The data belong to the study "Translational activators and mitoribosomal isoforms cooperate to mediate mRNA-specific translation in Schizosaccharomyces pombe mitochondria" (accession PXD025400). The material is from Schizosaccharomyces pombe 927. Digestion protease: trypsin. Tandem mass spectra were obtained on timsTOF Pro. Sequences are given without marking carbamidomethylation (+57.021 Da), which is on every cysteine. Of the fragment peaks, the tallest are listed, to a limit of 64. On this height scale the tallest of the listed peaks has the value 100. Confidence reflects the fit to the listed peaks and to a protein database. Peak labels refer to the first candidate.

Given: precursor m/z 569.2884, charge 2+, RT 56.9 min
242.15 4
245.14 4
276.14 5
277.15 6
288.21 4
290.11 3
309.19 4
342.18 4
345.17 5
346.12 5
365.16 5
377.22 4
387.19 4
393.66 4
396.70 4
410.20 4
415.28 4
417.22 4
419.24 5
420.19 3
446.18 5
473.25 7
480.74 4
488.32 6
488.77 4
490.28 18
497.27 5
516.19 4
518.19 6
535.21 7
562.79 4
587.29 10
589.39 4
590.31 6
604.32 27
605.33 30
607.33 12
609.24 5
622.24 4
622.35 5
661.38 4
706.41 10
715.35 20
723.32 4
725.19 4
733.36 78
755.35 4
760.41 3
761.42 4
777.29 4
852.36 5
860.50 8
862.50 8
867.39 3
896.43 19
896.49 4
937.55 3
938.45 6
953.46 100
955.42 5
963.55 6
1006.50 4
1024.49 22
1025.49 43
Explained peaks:
242.15	b3
288.21	y2
419.24	y3
473.25	y4-NH3
490.28	y4
587.29	y5-NH3
604.32	y5
715.35	y6-H2O
733.36	y6
896.43	y7
953.46	y8
1024.49	y9
Plausible peptides:
- LAGYENAMLR 99%
Modifications: none
Calculated monoisotopic mass: 1136.5648 Da
Precursor mass error: -2.3 ppm
Intensity explained: 50%
Bond coverage: 8 of 9
Source protein: Probable mannosyl-oligosaccharide glucosidase (SPAC6G10.09, O14255)
Location: 624-633